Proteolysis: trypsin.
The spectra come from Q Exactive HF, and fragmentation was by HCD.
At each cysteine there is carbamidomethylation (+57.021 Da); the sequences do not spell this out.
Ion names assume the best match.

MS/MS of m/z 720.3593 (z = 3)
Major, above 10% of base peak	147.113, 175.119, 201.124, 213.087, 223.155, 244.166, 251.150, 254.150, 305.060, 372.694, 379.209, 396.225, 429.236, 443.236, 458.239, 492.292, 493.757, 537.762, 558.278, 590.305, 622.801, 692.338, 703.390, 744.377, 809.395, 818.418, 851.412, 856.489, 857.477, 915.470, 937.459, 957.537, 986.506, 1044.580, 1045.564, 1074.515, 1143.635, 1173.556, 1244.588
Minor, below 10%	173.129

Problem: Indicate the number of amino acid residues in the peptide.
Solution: It contains 18 residues.

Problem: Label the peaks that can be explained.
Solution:
y1 +R: 175.12
y4 +GNP: 443.24
y5 +F: 590.31
y6 +L: 703.39
y7 +D: 818.42
y8 +P: 915.47
y8^2: 458.24
y10 +EE: 1173.56
b2 +HL: 251.15
b3 +Q: 379.21
b4 +L: 492.29
b6 +HD: 744.38
b6^2: 372.69
b7^2 +L: 429.24
b8 +E: 986.51
b8^2: 493.76
b9^2 +E: 558.28
b10 +E: 1244.59
b10^2: 622.80
a2: 223.16
internal PD: 213.09

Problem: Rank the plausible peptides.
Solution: HLQLHDLEEEPDLFGNPR
Posterior probability: 0.99

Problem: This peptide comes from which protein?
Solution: Iduronate 2-sulfatase (Ids, Q08890), residues 443 to 460.

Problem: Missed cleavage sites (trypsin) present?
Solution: Zero missed sites.